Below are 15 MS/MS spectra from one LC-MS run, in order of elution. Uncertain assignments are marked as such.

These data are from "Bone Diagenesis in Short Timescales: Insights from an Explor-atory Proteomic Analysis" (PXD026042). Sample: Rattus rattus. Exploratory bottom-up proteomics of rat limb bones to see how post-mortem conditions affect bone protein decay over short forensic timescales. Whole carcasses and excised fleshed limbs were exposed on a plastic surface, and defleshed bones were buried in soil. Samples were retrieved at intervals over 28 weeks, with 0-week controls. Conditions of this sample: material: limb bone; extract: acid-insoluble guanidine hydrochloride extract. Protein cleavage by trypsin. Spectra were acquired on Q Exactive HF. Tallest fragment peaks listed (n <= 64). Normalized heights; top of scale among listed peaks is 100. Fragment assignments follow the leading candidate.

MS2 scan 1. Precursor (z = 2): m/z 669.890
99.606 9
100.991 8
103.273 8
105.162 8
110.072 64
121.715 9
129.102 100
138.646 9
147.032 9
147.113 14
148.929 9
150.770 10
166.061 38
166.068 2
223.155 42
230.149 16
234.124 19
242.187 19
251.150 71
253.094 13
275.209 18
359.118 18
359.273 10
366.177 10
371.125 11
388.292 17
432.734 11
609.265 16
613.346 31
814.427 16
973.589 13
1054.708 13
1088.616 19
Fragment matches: 147.113 -> y1 +K | 275.209 -> y2 +K | 388.292 -> y3 +L | 973.589 -> y8 | 1088.616 -> y9 +D | 613.346 -> y10^2 +H | 251.150 -> b2 +LH | 366.177 -> b3 +D | 609.265 -> b5 +NE | 129.102 -> y1-18 | 223.155 -> a2 | 230.149 -> internal-TK | 242.187 -> internal-KL | 253.094 -> internal-HD | 359.118 -> internal-DNE | 110.072 -> Imm-H
Rank 1: LHDNEITKLKK
Certainty: 0.99
PTMs: none; Backbone bonds with an ion: 7 of 10; Protein match: Decorin (Dcn, Q01129); Protein positions: 152-162; Order not fixed by the main ion series: N4-E5, I6-K8

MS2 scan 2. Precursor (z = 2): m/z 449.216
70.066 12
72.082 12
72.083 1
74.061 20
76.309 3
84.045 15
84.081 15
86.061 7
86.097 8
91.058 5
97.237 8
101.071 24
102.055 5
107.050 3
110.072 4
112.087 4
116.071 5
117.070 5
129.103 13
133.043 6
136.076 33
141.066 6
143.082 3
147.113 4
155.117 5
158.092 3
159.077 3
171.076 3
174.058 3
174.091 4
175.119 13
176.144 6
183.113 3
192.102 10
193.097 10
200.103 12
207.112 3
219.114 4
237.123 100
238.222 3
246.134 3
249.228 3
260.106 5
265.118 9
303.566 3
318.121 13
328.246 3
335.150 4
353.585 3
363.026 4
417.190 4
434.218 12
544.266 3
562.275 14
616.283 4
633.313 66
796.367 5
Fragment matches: 175.119 -> y1 +R | 335.150 -> y2 +C[Carbamidomethyl] | 434.218 -> y3 +V | 562.275 -> y4 +Q | 633.313 -> y5 +A | 796.367 -> y6 +Y | 265.118 -> b2 +TY | 158.092 -> y1-17 | 318.121 -> y2-17 | 417.190 -> y3-17 | 544.266 -> y4-18 | 616.283 -> y5-17 | 74.061 -> a1 | 237.123 -> a2 | 200.103 -> internal-AQ | 260.106 -> internal-VC[Carbamidomethyl] | 72.082 -> Imm-V | 84.045 -> Imm-Q-17 | 101.071 -> Imm-Q | 112.087 -> Imm-R-17 | 133.043 -> Imm-C(cam) | 136.076 -> Imm-Y
Rank 1: TYAQVC[Carbamidomethyl]R
Certainty: 0.99
PTMs: carbamidomethylation on C6; Backbone bonds with an ion: 6 of 6; Protein match: Kazal-type serine peptidase inhibitor domain 1 (Kazald1, F7FQ17); Protein positions: 141-147; Order not fixed by the main ion series: none

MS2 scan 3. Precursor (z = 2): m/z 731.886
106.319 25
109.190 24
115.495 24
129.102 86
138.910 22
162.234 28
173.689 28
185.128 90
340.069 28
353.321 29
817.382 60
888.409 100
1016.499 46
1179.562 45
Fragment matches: 817.382 -> y8 | 888.409 -> y9 +A | 1016.499 -> y10 +K | 1179.562 -> y11 +Y | 185.128 -> b2 +LA
Rank 1: LAVYKAGAQEGAER
Certainty: 0.90
PTMs: none; Backbone bonds with an ion: 5 of 13; Order not fixed by the main ion series: L1-A2, G7-R14

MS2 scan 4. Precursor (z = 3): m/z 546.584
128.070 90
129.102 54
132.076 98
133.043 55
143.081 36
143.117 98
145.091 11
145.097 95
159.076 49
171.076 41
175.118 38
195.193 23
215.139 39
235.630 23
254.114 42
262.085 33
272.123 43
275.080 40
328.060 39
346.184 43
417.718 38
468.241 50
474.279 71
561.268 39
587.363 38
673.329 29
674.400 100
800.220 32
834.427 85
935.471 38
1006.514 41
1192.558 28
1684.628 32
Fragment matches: 175.118 -> y1 +R | 346.184 -> y3 +NG | 474.279 -> y4 +K | 587.363 -> y5 +I | 674.400 -> y6 +S | 834.427 -> y7 +C[Carbamidomethyl] | 417.718 -> y7^2 | 935.471 -> y8 +T | 468.241 -> y8^2 | 1006.514 -> y9 +A | 561.268 -> y10^2 +D | 275.080 -> b2 +NC[Carbamidomethyl] | 673.329 -> y12-18^2 | 262.085 -> internal-TC[Carbamidomethyl] | 133.043 -> Imm-C(cam)
Rank 1: NC[Carbamidomethyl]ELDATC[Carbamidomethyl]SIKNGR
Certainty: 0.99
PTMs: carbamidomethylation on C2 and carbamidomethylation on C8; Backbone bonds with an ion: 10 of 13; Protein match: Coagulation factor IX (F9, P16296); Protein positions: 120-133; Order not fixed by the main ion series: N1-C2, E3-L4, N12-G13

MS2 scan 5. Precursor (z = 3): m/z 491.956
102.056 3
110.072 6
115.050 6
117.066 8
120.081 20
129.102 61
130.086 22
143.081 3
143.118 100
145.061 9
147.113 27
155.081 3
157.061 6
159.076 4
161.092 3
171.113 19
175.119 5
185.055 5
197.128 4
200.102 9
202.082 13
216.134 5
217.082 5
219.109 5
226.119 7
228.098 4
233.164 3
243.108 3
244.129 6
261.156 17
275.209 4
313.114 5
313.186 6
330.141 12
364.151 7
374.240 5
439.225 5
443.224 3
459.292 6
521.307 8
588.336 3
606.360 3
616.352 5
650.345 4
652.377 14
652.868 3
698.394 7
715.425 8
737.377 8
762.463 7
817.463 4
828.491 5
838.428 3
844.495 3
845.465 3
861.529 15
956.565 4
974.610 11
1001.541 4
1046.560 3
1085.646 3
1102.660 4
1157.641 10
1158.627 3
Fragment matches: 147.113 -> y1 +K | 275.209 -> y2 +K | 459.292 -> y4 +PS | 606.360 -> y5 +F | 762.463 -> y6 +R | 861.529 -> y7 +V | 974.610 -> y8 +I | 652.377 -> y11^2 +SNQ | 171.113 -> b2 +AV | 129.102 -> y1-18 | 130.086 -> y1-17 | 844.495 -> y7-17 | 1085.646 -> y9-17 | 143.118 -> a2 | 202.082 -> internal-SN | 216.134 -> internal-SK | 243.108 -> internal-NQ | 313.186 -> internal-PSK | 330.141 -> internal-SNQ | 443.224 -> internal-SNQI | 120.081 -> Imm-F
Rank 1: AVSNQIVRFPSKK
Certainty: 0.99
PTMs: none; Backbone bonds with an ion: 8 of 12; Protein match: Eosinophil peroxidase (Epx, D3ZSY4); Protein positions: 202-214; Order not fixed by the main ion series: A1-V2, S3-Q5, P10-S11
Probable co-eluting peptide: SGTSEFLNK (2+), giving 145.061 -> b2 | 261.156 -> y2 | 374.240 -> y3 | 521.307 -> y4 | 737.377 -> y6 | 838.428 -> y7

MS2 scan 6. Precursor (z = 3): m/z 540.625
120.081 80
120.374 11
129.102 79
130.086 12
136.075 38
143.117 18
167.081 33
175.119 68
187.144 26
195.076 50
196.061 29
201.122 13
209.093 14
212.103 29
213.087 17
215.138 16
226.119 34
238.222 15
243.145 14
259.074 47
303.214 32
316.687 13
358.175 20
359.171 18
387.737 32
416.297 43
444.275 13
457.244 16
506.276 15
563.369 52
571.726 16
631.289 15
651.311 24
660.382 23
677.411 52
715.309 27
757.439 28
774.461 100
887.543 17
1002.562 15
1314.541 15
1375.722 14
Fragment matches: 175.119 -> y1 +R | 303.214 -> y2 +K | 416.297 -> y3 +L | 563.369 -> y4 +F | 677.411 -> y5 +N | 774.461 -> y6 +P | 387.737 -> y6^2 | 887.543 -> y7 +L | 444.275 -> y7^2 | 1002.562 -> y8 +D | 660.382 -> y5-17 | 757.439 -> y6-17 | 213.087 -> b2-64 | 259.074 -> b2-18 | 715.309 -> b6-18 | 212.103 -> internal-PN | 243.145 -> internal-NK | 358.175 -> internal-NKD | 359.171 -> internal-PNF | 457.244 -> internal-VNKD | 120.081 -> Imm-F
Rank 1: EM[Oxidation]VNKDLPNFLKR
Certainty: 0.99
PTMs: oxidation on M2; Backbone bonds with an ion: 8 of 12; Protein match: Protein S100-A9 (S100a9, P50116); Protein positions: 40-52; Order not fixed by the main ion series: E1-K5

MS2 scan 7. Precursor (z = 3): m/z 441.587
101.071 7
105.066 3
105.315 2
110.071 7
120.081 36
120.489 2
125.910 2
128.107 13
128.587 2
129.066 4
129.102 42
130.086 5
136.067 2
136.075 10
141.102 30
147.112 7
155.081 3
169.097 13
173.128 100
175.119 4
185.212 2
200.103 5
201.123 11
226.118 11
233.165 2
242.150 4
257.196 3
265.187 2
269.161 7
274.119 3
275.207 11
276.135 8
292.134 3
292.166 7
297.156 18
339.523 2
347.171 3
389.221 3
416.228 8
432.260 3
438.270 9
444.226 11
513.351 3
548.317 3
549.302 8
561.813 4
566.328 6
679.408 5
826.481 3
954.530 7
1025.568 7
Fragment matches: 147.112 -> y1 +K | 275.207 -> y2 +K | 438.270 -> y3 +Y | 566.328 -> y4 +Q | 679.408 -> y5 +I | 826.481 -> y6 +F | 954.530 -> y8 +GA | 1025.568 -> y9 +A | 561.813 -> y10^2 +P | 201.123 -> b2 +SI | 129.102 -> y1-18 | 130.086 -> y1-17 | 257.196 -> y2-18 | 548.317 -> y4-18 | 549.302 -> y4-17 | 173.128 -> a2 | 129.066 -> internal-AG | 141.102 -> internal-PA-28 | 169.097 -> internal-PA | 200.103 -> internal-AGA | 226.118 -> internal-PAG | 242.150 -> internal-IQ | 276.135 -> internal-GAF | 292.166 -> internal-YK | 297.156 -> internal-PAGA | 347.171 -> internal-AGAF | 444.226 -> internal-PAGAF | 101.071 -> Imm-Q | 120.081 -> Imm-F | 136.075 -> Imm-Y
Rank 1: SIPAGAFIQYKK
Certainty: 0.99
PTMs: none; Backbone bonds with an ion: 9 of 11; Protein match: Slit homolog 3 protein (Slit3, O88280); Protein positions: 321-332; Order not fixed by the main ion series: S1-I2, G5-A6

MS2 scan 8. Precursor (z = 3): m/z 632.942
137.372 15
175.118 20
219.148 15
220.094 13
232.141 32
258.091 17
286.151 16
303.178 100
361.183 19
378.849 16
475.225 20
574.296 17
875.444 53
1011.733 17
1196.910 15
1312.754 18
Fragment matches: 175.118 -> y1 +R | 303.178 -> y2 +Q | 475.225 -> y4 +GD | 574.296 -> y5 +V | 361.183 -> y6^2 +F | 875.444 -> y8 +PG | 286.151 -> y2-17 | 258.091 -> internal-PC[Carbamidomethyl]
Rank 1: GSFQC[Carbamidomethyl]GPC[Carbamidomethyl]QPGFVGDQR
Certainty: 0.90
PTMs: carbamidomethylation on C5 and carbamidomethylation on C8; Backbone bonds with an ion: 6 of 16; Protein match: Cartilage oligomeric matrix protein (Comp, P35444); Protein positions: 200-216; Order not fixed by the main ion series: G1-Q9, P10-G11, G14-D15

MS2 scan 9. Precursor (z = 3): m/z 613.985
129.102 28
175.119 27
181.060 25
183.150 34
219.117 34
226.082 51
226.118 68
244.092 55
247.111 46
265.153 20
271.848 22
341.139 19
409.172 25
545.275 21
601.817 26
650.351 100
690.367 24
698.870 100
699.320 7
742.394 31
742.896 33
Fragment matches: 175.119 -> y1 +R | 545.275 -> y9^2 | 601.817 -> y10^2 +L | 650.351 -> y11^2 +P | 698.870 -> y12^2 +P | 742.394 -> y13^2 +S | 244.092 -> b2 +EN | 226.082 -> b2-18 | 742.896 -> y13^2+i
Rank 1: ENLSPPLGEC[Carbamidomethyl]LLERGR
Certainty: 0.90
PTMs: carbamidomethylation on C10; Backbone bonds with an ion: 7 of 15; Protein match: Prothrombin (F2, P18292); Protein positions: 206-221; Order not fixed by the main ion series: E1-N2, G8-G15

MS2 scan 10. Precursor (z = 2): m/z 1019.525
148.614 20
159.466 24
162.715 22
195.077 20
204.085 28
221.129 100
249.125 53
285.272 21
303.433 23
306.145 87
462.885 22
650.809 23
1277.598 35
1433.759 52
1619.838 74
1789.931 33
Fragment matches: 1433.759 -> y12 | 1619.838 -> y14 +GE | 1789.931 -> y16 +GL | 249.125 -> b2 +TF | 306.145 -> b3 +G | 1277.598 -> b12 | 221.129 -> a2
Rank 1: TFGLGEADC[Carbamidomethyl]GLRPLFEKK
Certainty: 0.90
PTMs: carbamidomethylation on C9; Backbone bonds with an ion: 5 of 17; Protein match: Prothrombin (F2, P18292); Protein positions: 324-341; Order not fixed by the main ion series: T1-F2, G5-E6, A7-R12, P13-K18

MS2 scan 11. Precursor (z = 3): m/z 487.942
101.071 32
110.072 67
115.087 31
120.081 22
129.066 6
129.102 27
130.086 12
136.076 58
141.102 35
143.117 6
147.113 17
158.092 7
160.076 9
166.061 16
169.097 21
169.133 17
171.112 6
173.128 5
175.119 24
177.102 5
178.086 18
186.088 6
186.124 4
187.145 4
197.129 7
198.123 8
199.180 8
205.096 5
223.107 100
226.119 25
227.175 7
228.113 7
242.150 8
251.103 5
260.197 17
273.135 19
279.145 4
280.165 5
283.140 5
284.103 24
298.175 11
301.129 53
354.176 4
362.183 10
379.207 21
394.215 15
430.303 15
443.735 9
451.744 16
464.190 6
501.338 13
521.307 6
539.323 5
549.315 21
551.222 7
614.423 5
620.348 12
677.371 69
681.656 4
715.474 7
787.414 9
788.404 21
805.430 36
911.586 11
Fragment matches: 147.113 -> y1 +K | 260.197 -> y2 +L | 187.145 -> y3^2 +I | 430.303 -> y4 +G | 501.338 -> y5 +A | 614.423 -> y6 +L | 715.474 -> y7 +T | 911.586 -> y9 +PV | 251.103 -> b2 +SY | 551.222 -> b4 +YH | 129.102 -> y1-18 | 130.086 -> y1-17 | 223.107 -> a2 | 242.150 -> internal-LAG | 280.165 -> internal-PVT-18 | 298.175 -> internal-PVT | 464.190 -> internal-YYH | 110.072 -> Imm-H | 136.076 -> Imm-Y
Rank 1: SYYHPVTLAGILK
Certainty: 0.99
PTMs: none; Backbone bonds with an ion: 9 of 12; Protein match: Collagenase 3 (Mmp13, P23097); Protein positions: 40-52; Order not fixed by the main ion series: S1-Y2, Y3-H4, P5-V6

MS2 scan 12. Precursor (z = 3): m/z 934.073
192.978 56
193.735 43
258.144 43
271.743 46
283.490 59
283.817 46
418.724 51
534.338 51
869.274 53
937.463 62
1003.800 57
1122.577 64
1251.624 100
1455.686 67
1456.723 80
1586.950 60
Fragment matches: 534.338 -> y4 | 937.463 -> y7 +NC[Carbamidomethyl]E | 1122.577 -> y9 +GK | 1251.624 -> y10 +E | 1455.686 -> y12 +GF | 258.144 -> a3
Rank 1: DGLGSYTC[Carbamidomethyl]TC[Carbamidomethyl]TEGFEGKNC[Carbamidomethyl]ELFVR
Certainty: 0.60

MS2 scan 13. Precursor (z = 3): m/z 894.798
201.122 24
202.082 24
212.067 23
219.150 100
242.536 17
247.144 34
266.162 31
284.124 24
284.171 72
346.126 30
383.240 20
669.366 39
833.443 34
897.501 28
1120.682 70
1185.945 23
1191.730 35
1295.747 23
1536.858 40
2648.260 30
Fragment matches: 284.171 -> y2 +HK | 383.240 -> y3 +V | 669.366 -> y6 +SQA | 1120.682 -> y10 | 1191.730 -> y11 +A | 1536.858 -> y14 +TED | 897.501 -> y17^2 +SGI | 247.144 -> b2 +VF | 266.162 -> y2-18 | 219.150 -> a2 | 201.122 -> internal-LS | 284.124 -> internal-DAP | 346.126 -> internal-TED
Rank 1: VFNNDADLSGITEDAPLKLSQAVHK
Certainty: 0.90
PTMs: none; Backbone bonds with an ion: 8 of 24; Protein match: Alpha-1-antiproteinase (Serpina1, P17475); Protein positions: 329-353; Order not fixed by the main ion series: V1-F2, N3-L8, S9-I11, T12-D14, P16-L19, S20-A22, H24-K25

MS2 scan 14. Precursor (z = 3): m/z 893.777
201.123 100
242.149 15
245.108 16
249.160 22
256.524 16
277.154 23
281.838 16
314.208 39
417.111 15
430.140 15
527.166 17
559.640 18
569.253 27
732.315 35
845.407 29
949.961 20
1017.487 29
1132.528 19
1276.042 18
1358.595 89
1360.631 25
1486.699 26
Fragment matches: 569.253 -> y4 | 732.315 -> y5 +Y | 845.407 -> y6 +I | 1017.487 -> y8 +TA | 1132.528 -> y9 +D | 1358.595 -> y11 +PE | 1486.699 -> y12 +K | 201.123 -> b2 +SI | 314.208 -> b3 +L | 242.149 -> internal-LQ | 249.160 -> internal-LY-28 | 277.154 -> internal-LY
Rank 1: SILYLQM[Oxidation]NTLKPEDTAIYYC[Carbamidomethyl]AR
Certainty: 0.90
PTMs: oxidation on M7 and carbamidomethylation on C20; Backbone bonds with an ion: 9 of 21; Order not fixed by the main ion series: S1-I2, Y4-L10, P12-E13, T15-A16, Y19-R22

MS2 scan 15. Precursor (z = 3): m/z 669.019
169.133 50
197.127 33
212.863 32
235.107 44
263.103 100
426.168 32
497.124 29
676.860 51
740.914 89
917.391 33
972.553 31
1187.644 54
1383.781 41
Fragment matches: 972.553 -> y8 | 1187.644 -> y10 +NT | 740.914 -> y13^2 +PPV | 263.103 -> b2 +FD | 426.168 -> b3 +Y | 235.107 -> a2
Rank 1: FDYVPPVNTDDLNRIVK
Certainty: 0.90
PTMs: none; Backbone bonds with an ion: 5 of 16; Protein match: Thrombospondin-2 (Thbs2, D4A2G6); Protein positions: 60-76; Order not fixed by the main ion series: F1-D2, P5-V7, N8-T9, D10-K17